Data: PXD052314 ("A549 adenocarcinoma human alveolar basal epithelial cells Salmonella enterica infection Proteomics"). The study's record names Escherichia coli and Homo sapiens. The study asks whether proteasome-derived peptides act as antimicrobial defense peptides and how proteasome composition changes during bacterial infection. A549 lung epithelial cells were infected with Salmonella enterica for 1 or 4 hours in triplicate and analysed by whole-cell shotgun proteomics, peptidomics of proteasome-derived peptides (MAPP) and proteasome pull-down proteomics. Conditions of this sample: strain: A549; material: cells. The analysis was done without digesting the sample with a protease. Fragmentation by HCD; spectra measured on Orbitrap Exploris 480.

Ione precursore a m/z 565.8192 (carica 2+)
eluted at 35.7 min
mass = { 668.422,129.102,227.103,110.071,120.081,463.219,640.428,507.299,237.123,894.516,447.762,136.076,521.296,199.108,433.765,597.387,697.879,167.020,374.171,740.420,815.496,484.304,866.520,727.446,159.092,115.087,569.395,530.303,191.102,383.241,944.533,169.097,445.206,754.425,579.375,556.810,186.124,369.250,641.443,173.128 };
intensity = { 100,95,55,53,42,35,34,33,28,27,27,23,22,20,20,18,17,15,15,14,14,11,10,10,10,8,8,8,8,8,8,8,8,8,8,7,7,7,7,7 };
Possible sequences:
* GRAAKLAPEFA, near certain
PTMs: none
Formula: C51H83N15O14
Precursor mass error: -0.5 ppm
Share of listed intensity explained: 46%
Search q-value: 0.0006
Measured neutral mass: 1129.624 Da
Ion assignments: 668.42 b7, 120.08 immonium F, 463.22 y4, 640.43 a7, 237.12 y2, 894.52 b9, 447.76 b9²⁺, 521.30 b10²⁺, 597.39 b6, 374.17 internal PEF, 484.30 b5, 866.52 a9, 383.24 b8²⁺, 445.21 y4-H2O, 579.38 b6-H2O, 556.81 precursor-H2O²⁺